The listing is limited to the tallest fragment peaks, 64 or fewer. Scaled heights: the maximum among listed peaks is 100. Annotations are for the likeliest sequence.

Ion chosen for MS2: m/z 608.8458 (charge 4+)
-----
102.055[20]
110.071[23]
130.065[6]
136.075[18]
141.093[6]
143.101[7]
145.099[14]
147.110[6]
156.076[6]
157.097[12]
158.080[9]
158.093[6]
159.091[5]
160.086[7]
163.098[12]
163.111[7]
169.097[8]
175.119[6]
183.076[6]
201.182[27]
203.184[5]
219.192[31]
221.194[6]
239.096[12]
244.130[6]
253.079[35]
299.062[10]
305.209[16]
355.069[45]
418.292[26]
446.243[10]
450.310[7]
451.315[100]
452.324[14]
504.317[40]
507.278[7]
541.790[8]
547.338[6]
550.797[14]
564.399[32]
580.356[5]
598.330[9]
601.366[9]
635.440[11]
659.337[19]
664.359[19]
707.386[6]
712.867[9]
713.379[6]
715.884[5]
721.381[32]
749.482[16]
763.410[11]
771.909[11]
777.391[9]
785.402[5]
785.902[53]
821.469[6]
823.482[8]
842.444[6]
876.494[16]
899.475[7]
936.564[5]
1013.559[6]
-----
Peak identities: y1 451.315, y2 564.399, y3 635.440, y4 749.482, b1 418.292, b2 547.338, b4 763.410, b5 876.494, b6 1013.559, b6 2+ 507.278, b7 2+ 550.797, b9 2+ 664.359, b10 2+ 721.381, b11 2+ 785.902, b12 2+ 842.444, b13 2+ 899.475, b7-H2O 2+ 541.790, b8-H2O 2+ 598.330, b10-NH3 2+ 712.867, b11-NH3 2+ 777.391, immonium E 102.055, immonium H 110.071, intact tag 305.209
Peptide call: (itraq8)-LESELHSLNNELNALK(itraq8)
Confidence: 99%
Close rivals: none close
Mods: an iTRAQ 8-plex tag on the N-terminus and an iTRAQ 8-plex tag on K16
Mass error: +0.4 ppm
Share of listed intensity explained: 49%
Source protein: Paramyosin (C7M84_006921, A0A3R7QCP1)
Organism: Penaeus vannamei

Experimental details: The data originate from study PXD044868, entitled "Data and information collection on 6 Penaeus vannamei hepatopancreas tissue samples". Species sampled: Penaeus vannamei. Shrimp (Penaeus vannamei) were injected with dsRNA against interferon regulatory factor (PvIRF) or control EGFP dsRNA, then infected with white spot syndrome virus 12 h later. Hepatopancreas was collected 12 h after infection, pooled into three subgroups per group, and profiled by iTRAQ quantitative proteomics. The protease here was trypsin. The instrument was Q Exactive HF.